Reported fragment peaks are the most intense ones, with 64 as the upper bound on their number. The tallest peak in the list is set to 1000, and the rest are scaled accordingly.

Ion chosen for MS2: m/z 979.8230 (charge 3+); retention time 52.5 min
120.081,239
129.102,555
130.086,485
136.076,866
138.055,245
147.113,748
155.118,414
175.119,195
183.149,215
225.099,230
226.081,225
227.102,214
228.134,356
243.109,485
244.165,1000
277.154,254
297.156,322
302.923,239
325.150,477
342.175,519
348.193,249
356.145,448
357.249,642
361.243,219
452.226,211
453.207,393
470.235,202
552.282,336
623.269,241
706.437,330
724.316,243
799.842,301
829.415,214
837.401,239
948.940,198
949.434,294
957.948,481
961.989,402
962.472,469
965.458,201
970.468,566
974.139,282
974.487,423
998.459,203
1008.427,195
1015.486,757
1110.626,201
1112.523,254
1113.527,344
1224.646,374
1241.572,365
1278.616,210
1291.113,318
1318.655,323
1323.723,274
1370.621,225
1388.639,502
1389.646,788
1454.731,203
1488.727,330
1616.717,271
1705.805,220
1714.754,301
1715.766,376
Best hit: (+26.02)-KLNFNGEGEPEELMVDNWRPAQPLK
Assignment confidence: about even
Precursor neutral mass: 2936.447 Da
Peak annotations:
120.081,239 (imm(F))
129.102,555 (y1-H2O)
130.086,485 (y1-NH3)
136.076,866 (n/a)
138.055,245 (n/a)
147.113,748 (y1)
155.118,414 (b1)
175.119,195 (n/a)
183.149,215 (n/a)
225.099,230 (n/a)
226.081,225 (n/a)
227.102,214 (n/a)
228.134,356 (n/a)
243.109,485 (n/a)
244.165,1000 (n/a)
277.154,254 (n/a)
297.156,322 (internal PAQ)
302.923,239 (n/a)
325.150,477 (n/a)
342.175,519 (b6-NH3 2+)
348.193,249 (n/a)
356.145,448 (internal EPE)
357.249,642 (y3)
361.243,219 (n/a)
452.226,211 (n/a)
453.207,393 (n/a)
470.235,202 (n/a)
552.282,336 (n/a)
623.269,241 (n/a)
706.437,330 (n/a)
724.316,243 (n/a)
799.842,301 (n/a)
829.415,214 (b7)
837.401,239 (n/a)
948.940,198 (n/a)
949.434,294 (n/a)
957.948,481 (n/a)
961.989,402 (y16 2+)
962.472,469 (n/a)
965.458,201 (n/a)
970.468,566 (n/a)
974.139,282 (precursor-NH3 3+)
974.487,423 (n/a)
998.459,203 (b9-NH3)
1008.427,195 (n/a)
1015.486,757 (b9)
1110.626,201 (n/a)
1112.523,254 (b10)
1113.527,344 (b10 isotope)
1224.646,374 (y10)
1241.572,365 (b11)
1278.616,210 (y22 2+)
1291.113,318 (b22 2+)
1318.655,323 (n/a)
1323.723,274 (y11)
1370.621,225 (b12)
1388.639,502 (n/a)
1389.646,788 (n/a)
1454.731,203 (y12)
1488.727,330 (n/a)
1616.717,271 (n/a)
1705.805,220 (n/a)
1714.754,301 (n/a)
1715.766,376 (n/a)

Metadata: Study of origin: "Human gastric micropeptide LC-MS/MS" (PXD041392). The sample material stems from Homo sapiens. Recorded for this sample: extract: 3-10 kDa ultrafiltration fraction. Proteins were digested with trypsin. Tandem mass spectra were obtained on Orbitrap Fusion Lumos by means of HCD fragmentation.